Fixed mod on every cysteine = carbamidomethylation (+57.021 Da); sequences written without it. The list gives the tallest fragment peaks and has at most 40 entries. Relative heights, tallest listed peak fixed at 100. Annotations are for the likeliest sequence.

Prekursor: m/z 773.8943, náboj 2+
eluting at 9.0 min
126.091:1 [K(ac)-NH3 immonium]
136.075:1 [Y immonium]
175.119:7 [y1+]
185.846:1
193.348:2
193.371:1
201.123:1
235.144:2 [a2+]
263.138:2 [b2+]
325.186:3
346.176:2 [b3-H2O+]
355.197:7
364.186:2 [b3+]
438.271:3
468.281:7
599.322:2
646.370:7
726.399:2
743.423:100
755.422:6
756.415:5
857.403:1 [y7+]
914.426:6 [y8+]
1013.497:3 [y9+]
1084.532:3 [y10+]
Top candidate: YVTVAVGCTGGK[+42.0106]HR
Conf.: 99%
Modifications: acetylation on K12; Calculated mass: 1545.7722 Da; Error: +1.2 ppm; Share of listed intensity explained: 18%; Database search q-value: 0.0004; Protein: Nucleotide-binding protein SCO1952 (SCO1952, Q9Z513); Position in protein: 257-270; Order not fixed by the main ion series: Y1-V2, C8-H13

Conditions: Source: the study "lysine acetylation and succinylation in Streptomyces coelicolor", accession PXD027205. Origin (species): Streptomyces coelicolor. Mycelium from TSB with 50 mM glucose was lysed in urea buffer with deacetylase inhibitors, TCA-precipitated and trypsin-digested. Acetyl- or succinyl-lysine peptides were enriched with antibody beads and run by nanoLC-MS/MS, data-dependent top 20, on a Q Exactive Orbitrap. Sample details: strain: M145; material: mycelium cells; medium: TSB with 50 mM glucose; time: log phase, 2 days. Enzyme: trypsin. Mass spectrometer Q Exactive HF-X, fragmentation HCD.